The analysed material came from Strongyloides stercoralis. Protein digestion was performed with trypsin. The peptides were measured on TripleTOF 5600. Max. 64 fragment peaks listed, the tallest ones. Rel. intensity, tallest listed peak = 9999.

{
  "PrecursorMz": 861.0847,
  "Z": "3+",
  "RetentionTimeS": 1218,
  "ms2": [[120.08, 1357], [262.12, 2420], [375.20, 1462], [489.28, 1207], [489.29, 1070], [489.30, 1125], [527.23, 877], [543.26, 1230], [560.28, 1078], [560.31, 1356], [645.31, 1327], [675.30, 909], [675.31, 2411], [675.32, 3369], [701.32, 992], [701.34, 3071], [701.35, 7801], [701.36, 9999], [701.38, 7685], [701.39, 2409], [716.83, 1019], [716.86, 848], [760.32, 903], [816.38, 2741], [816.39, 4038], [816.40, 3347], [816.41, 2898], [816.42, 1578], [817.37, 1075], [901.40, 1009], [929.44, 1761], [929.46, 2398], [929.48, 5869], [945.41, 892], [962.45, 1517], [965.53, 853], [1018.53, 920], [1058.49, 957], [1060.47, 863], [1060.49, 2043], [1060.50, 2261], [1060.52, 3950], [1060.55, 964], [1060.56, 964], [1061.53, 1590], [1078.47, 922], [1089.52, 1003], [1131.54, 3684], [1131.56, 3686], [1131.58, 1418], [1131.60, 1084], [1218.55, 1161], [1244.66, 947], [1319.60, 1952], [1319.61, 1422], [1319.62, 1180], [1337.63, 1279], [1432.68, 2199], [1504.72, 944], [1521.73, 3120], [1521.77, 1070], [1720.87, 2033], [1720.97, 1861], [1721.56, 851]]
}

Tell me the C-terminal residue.
R (arginine).

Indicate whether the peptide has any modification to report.
No, there is none to report.

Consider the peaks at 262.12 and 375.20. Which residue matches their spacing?
The gap is 113.08, which matches leucine or isoleucine (L/I), residue mass 113.08.

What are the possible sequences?
FNINADPESTFTLAMIDPDNLSR 99%

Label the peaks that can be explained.
imm. F (120.08) | b2 (262.12) | b3 (375.20) | y4 (489.28) | b5-NH3 (543.26) | b5 (560.28) | b6 (675.31) | y6 (701.36) | y7 (816.39) | b8 (901.40) | y8 (929.48) | y9 (1060.52) | y10 (1131.54) | b11-H2O (1218.55) | b12-H2O (1319.60) | b12 (1337.63) | b13-H2O (1432.68) | b14-NH3 (1504.72) | b14 (1521.73)

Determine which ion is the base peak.
m/z 701.36 is identified as y6, representing the last 6 residues (PDNLSR), charge 1+.

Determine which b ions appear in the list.
b2, b3, b5, b6, b8, b12 and b14.

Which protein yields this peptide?
Phosphatidylethanolamine-binding protein (A0AAF5I3Z9), residues 93 to 115 (other genes whose proteins hold it: 2).

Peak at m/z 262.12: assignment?
For m/z 262.12, the assignment is b2: the first 2 residues (FN), charge 1+.